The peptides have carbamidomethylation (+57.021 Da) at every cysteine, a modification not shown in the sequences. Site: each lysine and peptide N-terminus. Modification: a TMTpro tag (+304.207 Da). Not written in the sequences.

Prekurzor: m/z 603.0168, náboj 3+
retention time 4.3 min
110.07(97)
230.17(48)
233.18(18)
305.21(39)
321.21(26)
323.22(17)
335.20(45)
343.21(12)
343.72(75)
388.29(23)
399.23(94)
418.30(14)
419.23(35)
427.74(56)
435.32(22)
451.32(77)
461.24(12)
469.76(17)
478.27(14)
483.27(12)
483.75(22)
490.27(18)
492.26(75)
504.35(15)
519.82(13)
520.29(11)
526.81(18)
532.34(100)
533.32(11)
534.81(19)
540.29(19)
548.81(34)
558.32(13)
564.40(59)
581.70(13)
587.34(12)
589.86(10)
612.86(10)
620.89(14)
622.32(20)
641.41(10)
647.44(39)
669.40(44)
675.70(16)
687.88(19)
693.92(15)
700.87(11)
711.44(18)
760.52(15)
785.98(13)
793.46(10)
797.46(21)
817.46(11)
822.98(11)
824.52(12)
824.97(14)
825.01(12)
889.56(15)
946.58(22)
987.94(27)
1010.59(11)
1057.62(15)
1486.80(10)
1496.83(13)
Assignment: LNHQGELM[Oxidation]LK - 99%
Mods: oxidation on M8 | Calculated monoisotopic mass: 1806.0319 Da | Precursor error: -1.8 ppm | Matched intensity: 59% | Backbone bonds with an ion: 9 of 9 | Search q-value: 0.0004 | Source protein: Microtubule-actin cross-linking factor 1, isoforms 6/7 (MACF1, O94854) | Location: 2300-2309 | Protein's organism: Homo sapiens | Precursor neutral mass: 1806.029 Da | Order taken from the database: none
Interpreted peaks:
y1 451.32
y2 564.40
y3 711.44
y4 824.52
y6 1010.59
b1 418.30
b2 532.34
b3 669.40
b3 2+ 335.20
b4 797.46
b4 2+ 399.23
b5 2+ 427.74
b6 2+ 492.26
b7 2+ 548.81
b8 2+ 622.32
y3-CH4SO 647.44
y4-CH4SO 760.52
b5-NH3 2+ 419.23
b6-H2O 2+ 483.27
b6-NH3 2+ 483.75
b7-NH3 2+ 540.29
a2 504.35
a3 641.41
imm H 110.07
intact tag 305.21

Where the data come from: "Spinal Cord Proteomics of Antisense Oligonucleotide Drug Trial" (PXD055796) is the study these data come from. The sample was prepared from Homo sapiens. The peptides come from proteins digested with trypsin. Fragmentation: HCD; instrument: Orbitrap Astral.